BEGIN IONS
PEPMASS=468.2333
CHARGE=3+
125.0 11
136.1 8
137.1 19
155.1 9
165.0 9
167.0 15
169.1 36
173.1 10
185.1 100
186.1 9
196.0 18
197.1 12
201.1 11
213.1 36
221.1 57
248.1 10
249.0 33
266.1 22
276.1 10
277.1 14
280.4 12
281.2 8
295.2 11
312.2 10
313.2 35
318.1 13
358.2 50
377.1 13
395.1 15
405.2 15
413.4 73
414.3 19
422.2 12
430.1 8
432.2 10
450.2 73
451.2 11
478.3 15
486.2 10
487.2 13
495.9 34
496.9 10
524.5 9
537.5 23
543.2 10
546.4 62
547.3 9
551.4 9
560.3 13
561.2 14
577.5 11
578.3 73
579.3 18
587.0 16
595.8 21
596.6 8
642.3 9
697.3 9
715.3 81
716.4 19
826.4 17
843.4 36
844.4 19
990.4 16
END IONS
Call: DPVTFQHQHQR(+10)
ID confidence: very strong, 99%
PTMs: a heavy SILAC label on R11
Formula: C54[13C]6H89N17[15N]4O18
Precursor mass error: +0.3 ppm
Protein's organism: Homo sapiens
Precursor neutral mass: 1401.678 Da
Fragment annotation: 185.1 y1 +R(+10) | 313.2 y2 +Q | 450.2 y3 +H | 578.3 y4 +Q | 715.3 y5 +H | 358.2 y5²⁺ | 843.4 y6 +Q | 422.2 y6²⁺ | 990.4 y7 +F | 495.9 y7²⁺ | 546.4 y8²⁺ +T | 595.8 y9²⁺ +V | 213.1 b2 +DP | 312.2 b3 +V | 560.3 b5 +TF | 413.4 b7²⁺ +QH | 295.2 y2-H2O | 432.2 y3-H2O | 561.2 y4-NH3 | 826.4 y6-NH3 | 451.2 y3 13C | 579.3 y4 13C | 716.4 y5 13C | 844.4 y6 13C

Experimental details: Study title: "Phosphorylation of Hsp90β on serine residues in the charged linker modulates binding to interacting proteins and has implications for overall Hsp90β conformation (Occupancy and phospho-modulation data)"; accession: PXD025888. The sample was taken from Homo sapiens. MS/MS acquired on Orbitrap Fusion. Fragment m/z values are accurate only to about 0.5.